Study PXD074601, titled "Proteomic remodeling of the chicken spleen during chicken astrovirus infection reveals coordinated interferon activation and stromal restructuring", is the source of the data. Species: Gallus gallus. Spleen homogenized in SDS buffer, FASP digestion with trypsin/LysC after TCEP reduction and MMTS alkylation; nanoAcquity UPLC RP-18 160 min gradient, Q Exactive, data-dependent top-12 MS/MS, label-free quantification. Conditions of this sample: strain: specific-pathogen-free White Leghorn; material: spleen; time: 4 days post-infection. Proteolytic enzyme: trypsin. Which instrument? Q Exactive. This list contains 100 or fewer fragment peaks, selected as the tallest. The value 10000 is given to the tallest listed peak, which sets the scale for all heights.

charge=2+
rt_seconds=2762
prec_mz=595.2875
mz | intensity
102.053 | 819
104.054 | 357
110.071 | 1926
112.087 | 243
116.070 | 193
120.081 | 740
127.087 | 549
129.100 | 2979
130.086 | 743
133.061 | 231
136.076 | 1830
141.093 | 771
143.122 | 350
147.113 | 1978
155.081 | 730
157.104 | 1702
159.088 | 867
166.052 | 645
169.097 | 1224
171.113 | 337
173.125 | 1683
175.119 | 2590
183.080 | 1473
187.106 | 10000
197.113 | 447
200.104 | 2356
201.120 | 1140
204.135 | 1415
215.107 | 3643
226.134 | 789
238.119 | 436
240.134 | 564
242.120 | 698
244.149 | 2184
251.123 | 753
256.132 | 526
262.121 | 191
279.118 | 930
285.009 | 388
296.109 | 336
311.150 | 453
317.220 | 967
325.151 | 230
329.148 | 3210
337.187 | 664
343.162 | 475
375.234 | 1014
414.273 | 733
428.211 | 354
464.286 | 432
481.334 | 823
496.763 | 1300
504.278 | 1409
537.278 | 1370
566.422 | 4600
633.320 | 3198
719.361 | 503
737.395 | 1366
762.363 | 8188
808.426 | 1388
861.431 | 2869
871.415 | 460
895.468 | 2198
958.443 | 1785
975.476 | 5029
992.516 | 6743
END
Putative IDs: {"DVNVEEETVR": "99%"}
Calculated mass: 1188.5622 Da
Mass error: -1.5 ppm
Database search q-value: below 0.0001
Source protein: Essential for reactive oxygen species protein (CYBC1, A0A8V1AM90)
Labelled peaks:
a2: 187.106
y6: 762.363
y8: 975.476
b3: 329.148
y5: 633.320
y7: 861.431
y1: 175.119
y8-NH3: 958.443
y4: 504.278
y3: 375.234
internal-NVE: 343.162
b4: 428.211
imm R-NH3: 112.087
internal-NVE-H2O: 325.151